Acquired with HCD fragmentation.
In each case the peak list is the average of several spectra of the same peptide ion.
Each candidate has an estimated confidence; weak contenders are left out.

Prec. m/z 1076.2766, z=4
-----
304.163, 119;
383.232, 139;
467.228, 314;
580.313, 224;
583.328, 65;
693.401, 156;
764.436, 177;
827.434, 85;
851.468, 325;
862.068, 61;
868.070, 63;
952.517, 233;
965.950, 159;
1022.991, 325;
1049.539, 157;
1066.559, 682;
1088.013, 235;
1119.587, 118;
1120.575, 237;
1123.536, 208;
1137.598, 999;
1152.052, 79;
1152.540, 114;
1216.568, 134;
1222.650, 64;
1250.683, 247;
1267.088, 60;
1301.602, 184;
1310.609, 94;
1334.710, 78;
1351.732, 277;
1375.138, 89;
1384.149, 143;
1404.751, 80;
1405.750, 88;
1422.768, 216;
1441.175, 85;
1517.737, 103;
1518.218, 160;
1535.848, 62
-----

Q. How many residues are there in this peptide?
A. It contains 38 residues.

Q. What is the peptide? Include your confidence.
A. MNKTEFYADLNRDFNALMAGETSFLATLANTSALLYER, 99%

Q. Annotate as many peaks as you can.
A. y2 +ER (304.163) | y3 +Y (467.228) | y4 +L (580.313) | y5 +L (693.401) | y6 +A (764.436) | y7 +S (851.468) | y8 +T (952.517) | y9 +N (1066.559) | y10 +A (1137.598) | y11 +L (1250.683) | y12 +T (1351.732) | y13 +A (1422.768) | y14 +L (1535.848) | b16^2 (965.950) | b18^2 +LM (1088.013) | b19^2 +A (1123.536) | b20^2 +G (1152.052) | b21^2 +E (1216.568) | b22^2 +T (1267.088) | b23^2 +S (1310.609) | b24^2 +F (1384.149) | y9-NH3 (1049.539) | y10-H2O (1119.587) | y10-NH3 (1120.575) | y12-NH3 (1334.710) | y13-H2O (1404.751) | y13-NH3 (1405.750) | b23-H2O^2 (1301.602) | b24-H2O^2 (1375.138) | b27-NH3^2 (1518.218) | b20^2 iso1 (1152.540)

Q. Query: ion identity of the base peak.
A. The ion y10 gives the peak at m/z 1137.598; it corresponds to the last 10 residues (ANTSALLYER), charge 1+.

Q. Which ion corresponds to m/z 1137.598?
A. Peak at m/z 1137.598, assigned y10: the last 10 residues (ANTSALLYER), charge 1+.